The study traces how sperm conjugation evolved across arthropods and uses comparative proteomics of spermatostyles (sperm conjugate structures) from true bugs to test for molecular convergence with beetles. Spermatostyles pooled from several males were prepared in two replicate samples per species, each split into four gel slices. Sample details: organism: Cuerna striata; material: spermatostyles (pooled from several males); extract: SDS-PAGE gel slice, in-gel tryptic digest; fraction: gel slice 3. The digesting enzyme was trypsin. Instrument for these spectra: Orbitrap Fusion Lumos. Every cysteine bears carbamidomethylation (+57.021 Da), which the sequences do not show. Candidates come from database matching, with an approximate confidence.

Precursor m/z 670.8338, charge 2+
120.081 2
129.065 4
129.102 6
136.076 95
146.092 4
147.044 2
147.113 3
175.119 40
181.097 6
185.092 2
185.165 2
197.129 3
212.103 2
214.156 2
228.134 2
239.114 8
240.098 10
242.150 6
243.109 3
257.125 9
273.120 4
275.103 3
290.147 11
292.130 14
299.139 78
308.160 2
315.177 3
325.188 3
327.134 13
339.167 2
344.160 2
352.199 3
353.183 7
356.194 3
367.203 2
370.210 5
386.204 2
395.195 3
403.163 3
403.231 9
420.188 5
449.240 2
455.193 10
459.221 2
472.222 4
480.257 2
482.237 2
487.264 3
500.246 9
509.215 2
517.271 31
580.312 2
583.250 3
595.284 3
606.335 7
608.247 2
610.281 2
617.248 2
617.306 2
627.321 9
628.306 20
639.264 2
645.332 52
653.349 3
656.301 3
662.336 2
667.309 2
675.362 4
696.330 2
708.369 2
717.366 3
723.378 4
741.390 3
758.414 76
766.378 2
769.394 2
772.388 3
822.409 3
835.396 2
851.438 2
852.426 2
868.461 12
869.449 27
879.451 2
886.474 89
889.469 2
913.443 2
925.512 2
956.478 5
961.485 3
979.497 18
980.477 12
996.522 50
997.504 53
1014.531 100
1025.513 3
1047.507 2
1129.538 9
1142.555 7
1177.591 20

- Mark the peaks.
  y1 at 175.119, y2 at 290.147, y3 at 403.231, y4 at 517.271, y5 at 645.332, y6 at 758.414, y7 at 886.474, y8 at 1014.531, y9 at 1177.591, b2 at 327.134, b3 at 455.193, b4 at 583.250, b5 at 696.330, y2-NH3 at 273.120, y3-NH3 at 386.204, y4-NH3 at 500.246, y5-H2O at 627.321, y5-NH3 at 628.306, y6-NH3 at 741.390, y7-H2O at 868.461, y7-NH3 at 869.449, y8-H2O at 996.522, y8-NH3 at 997.504, a2 at 299.139, int(QL-CO) at 214.156, int(NL) at 228.134, int(QL) at 242.150, int(QN) at 243.109, int(QQ) at 257.125, int(YQ) at 292.130, int(LQN) at 356.194, int(QQL) at 370.210, int(YQQ) at 420.188, immonium Y at 136.076

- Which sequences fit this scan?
  YYQQLQNLDR (prob. 0.99)